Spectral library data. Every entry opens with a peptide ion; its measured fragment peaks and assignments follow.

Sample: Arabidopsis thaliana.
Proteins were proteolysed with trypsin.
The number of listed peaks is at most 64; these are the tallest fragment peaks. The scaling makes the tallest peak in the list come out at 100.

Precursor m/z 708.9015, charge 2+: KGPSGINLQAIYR
101.071 14 imm(Q)
102.056 6
110.072 14
120.081 13
125.097 7
129.102 48
130.066 7
130.086 10
136.076 23 imm(Y)
143.118 9
147.113 25
159.092 9
159.113 13
160.043 12
167.020 9
169.097 5 b2-NH3
171.113 9
175.119 16 y1
176.019 8
178.053 45
183.150 6
186.124 5 b2
187.108 5
194.030 9
200.139 29
201.123 8
206.031 6
210.025 100
211.009 13
212.021 14
212.041 5
215.139 7
217.082 6
222.382 5
226.119 8
228.133 23
242.150 7
244.166 6
248.160 7
262.057 5
338.183 8 y2
341.219 12
355.161 7
470.270 5
499.932 7
613.335 5 b12-NH3(2+)
616.338 6 y11(2+)
650.360 7 y5
675.853 6
690.352 6
699.888 11 parent-H2O(2+)
762.449 25
873.463 8
877.489 20 y7
947.570 17
1005.559 6
1047.583 8 y9
1073.580 6
1075.612 11
1132.600 8
1134.617 12 y10
1168.636 5
1188.708 9
1288.698 22 y12
ID confidence: very high

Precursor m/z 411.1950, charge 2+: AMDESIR
68.382 9
70.066 19
72.081 28
74.061 4
84.045 13 imm(E-H2O)
84.081 26
86.097 65 imm(L/I)
102.055 13 imm(E)
104.053 19 imm(M)
110.071 11
112.087 6 imm(R-NH3)
115.087 4
120.081 12
127.086 100
129.066 20
129.102 41
130.087 9
136.075 6
143.118 6
147.076 4
147.113 19
155.081 4
171.113 3
172.072 5
173.128 6
175.090 73 a2
175.119 31 y1
181.060 3
187.108 4
191.118 10
197.128 20
201.123 4
203.085 13 b2
215.138 11
219.113 6
225.123 6
232.141 3
243.134 3
244.075 4
246.156 12
246.181 14
247.075 6
272.070 3
286.141 4
295.155 3
309.156 4
318.111 3 b3
329.091 3
359.678 3
361.213 3
375.235 13 y3
391.198 3
402.241 5
409.209 5
466.232 3
478.222 3
486.229 5
494.744 11
504.276 19 y4
531.316 8
579.365 3
602.361 5
619.304 57 y5
750.344 3 y6
ID confidence: very high